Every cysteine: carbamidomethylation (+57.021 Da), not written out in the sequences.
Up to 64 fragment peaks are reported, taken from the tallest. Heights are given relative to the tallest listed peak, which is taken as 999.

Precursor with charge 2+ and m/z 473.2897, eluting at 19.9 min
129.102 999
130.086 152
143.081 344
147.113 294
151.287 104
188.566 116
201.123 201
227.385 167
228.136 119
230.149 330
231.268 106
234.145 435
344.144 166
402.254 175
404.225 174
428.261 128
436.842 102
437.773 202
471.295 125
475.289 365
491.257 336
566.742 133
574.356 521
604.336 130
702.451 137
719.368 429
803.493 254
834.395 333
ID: AATKVGALSK
Est. probability: 0.99
Modifications: none
Share of listed intensity explained: 66%
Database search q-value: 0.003
Organism: Escherichia coli
Residues the ladder does not order: G6-L8
What each peak is: 129.102 (y1-H2O); 130.086 (y1-NH3); 143.081 (b2); 147.113 (y1); 201.123 (int(LS)); 228.136 (int(VGA)); 230.149 (int(TK)); 234.145 (y2); 402.254 (y8++); 437.773 (y9++); 471.295 (b5); 475.289 (y5); 574.356 (y6); 702.451 (y7); 803.493 (y8)

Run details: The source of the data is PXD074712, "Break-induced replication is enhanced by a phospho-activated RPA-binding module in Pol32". The study's record names Escherichia coli and Saccharomyces cerevisiae. Sample details: material: recombinant Trx-Pol32 RBM (aa 248-264) fusion protein expressed in E. coli; treatment: in vitro kinase reaction with TAP-tagged Rim11. enzyme=trypsin. Instrument = Orbitrap Exploris 480; fragmentation = HCD.